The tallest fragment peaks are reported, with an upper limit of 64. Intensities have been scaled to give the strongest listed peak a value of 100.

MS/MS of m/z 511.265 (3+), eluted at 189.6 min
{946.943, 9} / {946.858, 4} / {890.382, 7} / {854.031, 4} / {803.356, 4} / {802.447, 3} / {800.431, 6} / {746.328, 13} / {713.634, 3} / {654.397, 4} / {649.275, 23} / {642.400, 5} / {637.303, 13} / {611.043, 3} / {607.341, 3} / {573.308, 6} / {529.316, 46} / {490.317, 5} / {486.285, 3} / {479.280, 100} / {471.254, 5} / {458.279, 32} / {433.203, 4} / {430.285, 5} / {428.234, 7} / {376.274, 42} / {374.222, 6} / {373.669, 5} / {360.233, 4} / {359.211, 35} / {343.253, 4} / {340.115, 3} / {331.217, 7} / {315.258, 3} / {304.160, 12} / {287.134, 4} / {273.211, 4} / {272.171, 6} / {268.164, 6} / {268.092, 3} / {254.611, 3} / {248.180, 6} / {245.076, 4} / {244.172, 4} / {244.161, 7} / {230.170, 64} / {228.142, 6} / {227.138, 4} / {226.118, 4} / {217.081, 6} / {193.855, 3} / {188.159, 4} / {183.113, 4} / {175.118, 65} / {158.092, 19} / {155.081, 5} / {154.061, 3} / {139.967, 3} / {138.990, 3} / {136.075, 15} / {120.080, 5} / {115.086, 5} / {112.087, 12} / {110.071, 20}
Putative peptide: [TMT6plex]-EVALSGPSEEER
Estimated confidence: 99%
Elemental formula: C61[13C]4H107N16[15N]O25; Calculated mass: 1530.7729 Da; Intensity explained: 49%; Bonds covered: 10 of 11; Protein match: Uncharacterized protein (CHLRE_15g639100v5, A0A2K3CWR1); Residues the ladder does not order: S8-E9
Identified fragments: 112.087 (R-NH3 immonium), 158.092 (y1-NH3), 175.118 (y1), 230.170 (cleaved tag), 287.134 (y2-NH3), 304.160 (y2), 331.217 (a1), 359.211 (b1), 373.669 (y6++), 430.285 (a2), 433.203 (y3), 458.279 (b2), 529.316 (b3), 642.400 (b4), 649.275 (y5), 746.328 (y6), 803.356 (y7), 890.382 (y8)

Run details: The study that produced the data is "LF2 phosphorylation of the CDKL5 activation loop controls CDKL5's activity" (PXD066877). The sample was obtained from Chlamydomonas reinhardtii. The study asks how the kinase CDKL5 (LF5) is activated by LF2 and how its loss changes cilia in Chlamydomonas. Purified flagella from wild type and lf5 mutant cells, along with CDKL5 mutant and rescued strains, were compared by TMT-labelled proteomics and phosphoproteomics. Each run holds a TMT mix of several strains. Recorded for this sample: method: TMT 6-plex, Q Exactive Plus. For digestion, trypsin was used. These are HCD spectra.